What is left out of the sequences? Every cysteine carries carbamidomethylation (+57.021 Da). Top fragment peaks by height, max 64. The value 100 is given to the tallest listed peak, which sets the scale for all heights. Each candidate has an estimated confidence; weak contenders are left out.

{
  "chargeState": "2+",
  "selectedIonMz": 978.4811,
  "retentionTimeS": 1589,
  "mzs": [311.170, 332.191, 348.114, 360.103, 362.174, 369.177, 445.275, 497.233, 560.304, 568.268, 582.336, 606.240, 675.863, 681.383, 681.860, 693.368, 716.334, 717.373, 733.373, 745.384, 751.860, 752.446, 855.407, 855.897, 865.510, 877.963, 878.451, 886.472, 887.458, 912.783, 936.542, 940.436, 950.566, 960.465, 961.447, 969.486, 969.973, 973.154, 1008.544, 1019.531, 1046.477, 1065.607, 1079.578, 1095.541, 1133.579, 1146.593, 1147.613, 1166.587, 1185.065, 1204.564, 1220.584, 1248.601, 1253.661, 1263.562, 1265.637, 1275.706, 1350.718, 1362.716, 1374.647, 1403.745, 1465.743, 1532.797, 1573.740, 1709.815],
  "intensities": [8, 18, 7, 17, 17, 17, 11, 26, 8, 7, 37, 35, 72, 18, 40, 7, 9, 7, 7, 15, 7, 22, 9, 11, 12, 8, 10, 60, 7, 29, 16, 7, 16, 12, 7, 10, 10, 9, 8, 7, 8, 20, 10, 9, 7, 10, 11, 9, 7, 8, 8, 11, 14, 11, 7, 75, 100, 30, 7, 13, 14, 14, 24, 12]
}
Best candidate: FVDEDPGMEALAVHINAK
Confidence in the match: 99%
Modified residues: none
Theoretical neutral mass: 1954.9459 Da
Mass error: +0.9 ppm
Share of listed intensity explained: 41%
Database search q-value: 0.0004
Measured neutral mass: 1954.948 Da
Peptide ends: one end was not made by the enzyme
Residues the ladder does not order: F1-V2, G7-M8, E9-A10, A12-V13, N16-K18
What each peak is: y3 = 332.191, internal DED = 360.103, b3 = 362.174, y4 = 445.275, y5 = 582.336, b5 = 606.240, y13(2+) = 675.863, y14(2+) = 733.373, y7 = 752.446, y16(2+) = 855.407, y8 = 865.510, p-H2O(2+) = 969.486, p-NH3(2+) = 969.973, y10 = 1065.607, y12 = 1253.661, y13 = 1350.718, b13 = 1374.647, y14 = 1465.743, y16 = 1709.815

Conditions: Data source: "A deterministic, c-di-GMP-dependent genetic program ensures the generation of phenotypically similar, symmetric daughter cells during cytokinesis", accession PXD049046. organism=Myxococcus xanthus. Conditions of this sample: material: cells; treatment: biotin 100 µM and cephalexin 35 µg/ml; time: 4 h; medium: 1% CTT liquid medium; extract: streptavidin enrichment of biotinylated proteins, on-bead tryptic digest. The proteins had been digested by trypsin. Spectra from Orbitrap Exploris 480, fragmentation method HCD.